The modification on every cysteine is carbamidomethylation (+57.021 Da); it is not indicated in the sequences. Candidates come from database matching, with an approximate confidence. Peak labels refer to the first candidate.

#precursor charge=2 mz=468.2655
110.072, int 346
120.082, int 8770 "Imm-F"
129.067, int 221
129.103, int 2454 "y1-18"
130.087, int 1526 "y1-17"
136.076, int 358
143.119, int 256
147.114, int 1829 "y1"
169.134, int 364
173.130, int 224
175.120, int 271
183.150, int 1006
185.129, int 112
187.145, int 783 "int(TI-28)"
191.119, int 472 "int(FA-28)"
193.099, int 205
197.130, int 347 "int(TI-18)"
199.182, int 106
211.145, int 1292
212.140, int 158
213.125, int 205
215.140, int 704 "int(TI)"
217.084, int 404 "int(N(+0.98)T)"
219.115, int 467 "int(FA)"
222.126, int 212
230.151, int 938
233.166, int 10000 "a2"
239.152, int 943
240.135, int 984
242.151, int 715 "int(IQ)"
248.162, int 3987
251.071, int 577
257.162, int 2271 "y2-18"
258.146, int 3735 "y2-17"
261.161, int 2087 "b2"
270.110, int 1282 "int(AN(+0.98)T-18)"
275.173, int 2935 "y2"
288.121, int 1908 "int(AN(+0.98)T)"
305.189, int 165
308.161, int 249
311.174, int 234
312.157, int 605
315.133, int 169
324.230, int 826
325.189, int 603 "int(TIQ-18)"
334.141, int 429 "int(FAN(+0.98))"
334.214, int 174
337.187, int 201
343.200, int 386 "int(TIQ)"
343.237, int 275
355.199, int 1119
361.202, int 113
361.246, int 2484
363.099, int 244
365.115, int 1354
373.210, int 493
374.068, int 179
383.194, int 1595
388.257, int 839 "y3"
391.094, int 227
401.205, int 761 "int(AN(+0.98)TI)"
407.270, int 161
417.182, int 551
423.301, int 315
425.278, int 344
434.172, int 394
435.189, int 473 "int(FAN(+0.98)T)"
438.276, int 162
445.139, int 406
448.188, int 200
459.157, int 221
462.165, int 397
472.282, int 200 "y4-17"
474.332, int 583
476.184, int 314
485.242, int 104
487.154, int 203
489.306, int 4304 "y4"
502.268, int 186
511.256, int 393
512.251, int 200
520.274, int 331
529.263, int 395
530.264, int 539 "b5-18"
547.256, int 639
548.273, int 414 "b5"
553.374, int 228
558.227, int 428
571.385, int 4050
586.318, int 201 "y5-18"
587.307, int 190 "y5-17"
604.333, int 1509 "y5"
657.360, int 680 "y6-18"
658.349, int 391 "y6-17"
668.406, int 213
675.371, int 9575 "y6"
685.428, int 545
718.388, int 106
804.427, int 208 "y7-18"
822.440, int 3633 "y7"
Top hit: IFAN(+0.98)TIQK - 0.99
Mods: deamidation on N4
Chemical formula: C43H70N10O13
Matched intensity: 66%
Cleavages seen: 7 of 7
Source protein: Ectonucleoside triphosphate diphosphohydrolase 4 (ENTPD4, Q9Y227)
Protein positions: 341-348
Residues whose order the peaks leave open: none

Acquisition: Source organism: Homo sapiens. Protein digestion was performed with trypsin. Acquired with HCD fragmentation.